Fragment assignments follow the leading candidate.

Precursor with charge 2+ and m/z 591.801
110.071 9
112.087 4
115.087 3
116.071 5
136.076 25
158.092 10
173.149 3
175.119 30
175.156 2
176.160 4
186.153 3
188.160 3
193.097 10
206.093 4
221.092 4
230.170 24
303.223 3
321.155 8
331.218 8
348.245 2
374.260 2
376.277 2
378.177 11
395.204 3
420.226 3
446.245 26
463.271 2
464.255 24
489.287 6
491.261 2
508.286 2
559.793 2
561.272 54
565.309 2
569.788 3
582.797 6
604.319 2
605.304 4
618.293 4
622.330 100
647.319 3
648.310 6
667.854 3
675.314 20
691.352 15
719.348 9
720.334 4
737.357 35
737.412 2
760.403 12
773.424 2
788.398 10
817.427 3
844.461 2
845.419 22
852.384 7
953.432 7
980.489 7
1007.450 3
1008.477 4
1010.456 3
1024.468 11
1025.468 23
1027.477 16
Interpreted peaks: {"622.330": "y6", "561.272": "b3", "737.357": "y7", "175.119": "y1", "446.245": "b2", "136.076": "imm Y", "230.170": "whole tag", "845.419": "b7", "675.314": "b5", "760.403": "a6", "378.177": "y3-NH3", "158.092": "y1-NH3", "193.097": "int GY-CO", "788.398": "b6", "331.218": "b1", "321.155": "y2-NH3", "852.384": "y8", "980.489": "a8", "582.797": "parent-H2O++", "112.087": "imm R-NH3", "221.092": "int GY", "1008.477": "b8", "618.293": "b4", "720.334": "y7-NH3", "605.304": "y6-NH3", "395.204": "y3", "303.223": "a1", "817.427": "a7", "647.319": "a5", "565.309": "y5", "491.261": "y4-NH3", "508.286": "y4"}
Best match: (tmt)-TDN(deam)GGLGYR [high]
PTMs: a TMT 6/10/11-plex tag on the N-terminus and deamidation on N3
Chemical formula: C47[13C]4H80N13[15N]O18
Monoisotopic mass: 1181.5880 Da
Matched intensity: 72%
Protein's organism: Mus musculus
Observed mass: 1181.587 Da
Residues the ladder does not order: none

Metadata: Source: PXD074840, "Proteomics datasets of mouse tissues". Organism(s): Mus musculus. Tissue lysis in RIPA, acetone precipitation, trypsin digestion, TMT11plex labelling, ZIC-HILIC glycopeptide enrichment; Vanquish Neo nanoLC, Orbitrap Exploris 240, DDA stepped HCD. Experimental condition: strain: C57BL/6N; sex: male and female mixed in TMT set. The proteins were cleaved with trypsin. The peptide ions were fragmented by HCD; the mass spectrometer was Orbitrap Exploris 240.